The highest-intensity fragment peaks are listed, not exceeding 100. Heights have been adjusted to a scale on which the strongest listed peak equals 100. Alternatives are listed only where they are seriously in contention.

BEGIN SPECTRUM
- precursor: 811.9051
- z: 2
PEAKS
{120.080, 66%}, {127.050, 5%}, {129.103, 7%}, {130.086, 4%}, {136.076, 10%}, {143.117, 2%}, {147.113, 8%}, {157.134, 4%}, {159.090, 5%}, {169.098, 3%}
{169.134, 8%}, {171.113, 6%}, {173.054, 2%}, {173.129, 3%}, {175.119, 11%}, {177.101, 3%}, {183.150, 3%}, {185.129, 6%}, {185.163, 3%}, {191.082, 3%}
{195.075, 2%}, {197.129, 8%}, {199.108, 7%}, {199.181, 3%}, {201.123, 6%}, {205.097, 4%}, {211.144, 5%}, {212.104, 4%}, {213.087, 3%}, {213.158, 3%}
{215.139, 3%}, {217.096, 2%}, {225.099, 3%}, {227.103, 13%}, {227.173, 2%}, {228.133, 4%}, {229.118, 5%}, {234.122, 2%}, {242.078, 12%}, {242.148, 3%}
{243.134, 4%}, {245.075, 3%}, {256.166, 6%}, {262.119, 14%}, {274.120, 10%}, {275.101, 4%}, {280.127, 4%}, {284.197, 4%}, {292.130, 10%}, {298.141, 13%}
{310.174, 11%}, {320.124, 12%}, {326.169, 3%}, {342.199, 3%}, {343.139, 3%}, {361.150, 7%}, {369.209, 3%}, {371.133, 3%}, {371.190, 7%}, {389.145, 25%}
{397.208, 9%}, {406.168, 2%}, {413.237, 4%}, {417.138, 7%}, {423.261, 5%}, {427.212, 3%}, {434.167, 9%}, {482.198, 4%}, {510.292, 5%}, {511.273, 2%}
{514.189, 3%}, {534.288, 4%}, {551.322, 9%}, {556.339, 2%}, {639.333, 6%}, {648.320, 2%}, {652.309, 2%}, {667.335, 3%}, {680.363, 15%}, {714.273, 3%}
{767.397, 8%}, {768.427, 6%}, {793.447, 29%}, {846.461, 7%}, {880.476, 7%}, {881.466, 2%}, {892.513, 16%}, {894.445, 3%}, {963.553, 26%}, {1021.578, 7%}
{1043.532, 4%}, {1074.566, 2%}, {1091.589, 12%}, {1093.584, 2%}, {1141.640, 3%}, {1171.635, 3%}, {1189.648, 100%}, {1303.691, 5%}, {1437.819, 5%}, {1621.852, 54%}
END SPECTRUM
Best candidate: N(+0.98)GFNPEAVLEQLYK (0.95)
PTMs: deamidation on N1; Molecular formula: C74H111N17O24; Precursor error: -1.9 ppm; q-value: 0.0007; From protein: DNA topoisomerase (ATP-hydrolyzing) (gyrA1, A0ABY3Z1W3); Position in protein: 320-333; Neutral mass: 1621.796 Da
What each peak is:
y(10)	1189.648
Imm-F	120.080
y(6)	793.447
y(8)	963.553
y(7)	892.513
y(5)	680.363
internal-FN	262.119
internal-PE	227.103
internal-PEA	298.141
b(3)	320.124
y(2)	310.174
Imm-Y	136.076
a(3)	292.130
y(4)	551.322
internal-PEAV	397.208
b(4)	434.167
y(1)	147.113
internal-LEQ	371.190
b(4)-NH3	417.138
y(1)-H2O	129.103
internal-PE-CO	199.108
internal-PEAVLE	639.333
internal-AV	171.113
y(3)	423.261
y(11)	1303.691
internal-PEAVL	510.292
internal-LE	243.134
internal-GF	205.097
internal-NP	212.104
y(1)-NH3	130.086
internal-AVL	284.197
internal-PEA-H2O	280.127
y(4)-NH3	534.288
internal-EAVL	413.237
internal-LE-CO	215.139
b(5)-NH3	514.189
y(10)-H2O	1171.635
internal-QL	242.148
b(7)-NH3	714.273
internal-GF-CO	177.101
b(2)	173.054
internal-AV-CO	143.117
internal-FN-CO	234.122

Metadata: Sample source (organism): Streptomyces rimosus subsp. rimosus. Experimental condition: material: cells. The digest was prepared with trypsin. Data acquired on Q Exactive HF. Processing: isotope clusters collapsed and converted to charge 1; other peaks left as measured.